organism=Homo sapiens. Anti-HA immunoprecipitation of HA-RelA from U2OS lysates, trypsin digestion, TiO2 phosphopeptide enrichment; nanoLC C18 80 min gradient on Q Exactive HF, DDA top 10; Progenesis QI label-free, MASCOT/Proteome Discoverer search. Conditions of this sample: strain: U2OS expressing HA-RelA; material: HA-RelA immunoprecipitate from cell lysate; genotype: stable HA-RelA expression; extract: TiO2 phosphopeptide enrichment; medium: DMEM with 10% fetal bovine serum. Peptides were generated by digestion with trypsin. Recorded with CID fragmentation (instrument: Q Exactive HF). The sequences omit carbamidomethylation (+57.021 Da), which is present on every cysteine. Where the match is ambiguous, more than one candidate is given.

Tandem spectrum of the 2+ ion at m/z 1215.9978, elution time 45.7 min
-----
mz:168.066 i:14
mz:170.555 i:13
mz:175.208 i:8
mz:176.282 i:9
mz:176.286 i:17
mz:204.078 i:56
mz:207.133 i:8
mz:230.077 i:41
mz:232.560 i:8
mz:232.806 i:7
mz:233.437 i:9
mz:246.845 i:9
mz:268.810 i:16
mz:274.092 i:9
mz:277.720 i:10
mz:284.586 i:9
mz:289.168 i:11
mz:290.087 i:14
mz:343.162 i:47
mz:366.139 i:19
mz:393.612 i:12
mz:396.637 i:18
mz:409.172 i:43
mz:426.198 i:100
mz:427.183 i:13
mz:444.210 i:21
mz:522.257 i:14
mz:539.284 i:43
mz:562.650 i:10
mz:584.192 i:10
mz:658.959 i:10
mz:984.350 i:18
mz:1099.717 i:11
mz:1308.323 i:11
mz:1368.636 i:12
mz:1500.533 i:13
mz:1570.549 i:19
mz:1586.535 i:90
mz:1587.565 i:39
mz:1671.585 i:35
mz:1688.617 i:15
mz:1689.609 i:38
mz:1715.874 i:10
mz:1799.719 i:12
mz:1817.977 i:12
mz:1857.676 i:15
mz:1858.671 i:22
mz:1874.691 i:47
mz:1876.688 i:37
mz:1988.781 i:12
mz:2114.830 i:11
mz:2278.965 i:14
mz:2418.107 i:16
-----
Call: DNLTLWTSDTQGDEAEAGEGGEN and a sodium ion in place of a proton (+21.982 Da), position not fixed by the fragments (confidence 40%) / something else (confidence 60%)
Identified fragments: 426.198 is b4-H2O, 1874.691 is y18, 343.162 is b3, 539.284 is b5-H2O, 230.077 is b2, 1587.565 is y16, 1671.585 is y17-NH3, 1858.671 is y18-NH3 isotope, 444.210 is b4, 1570.549 is y16-NH3, 984.350 is y10, 1688.617 is y17, 1857.676 is y18-NH3, 427.183 is b4-NH3, 1500.533 is y15, 584.192 is y6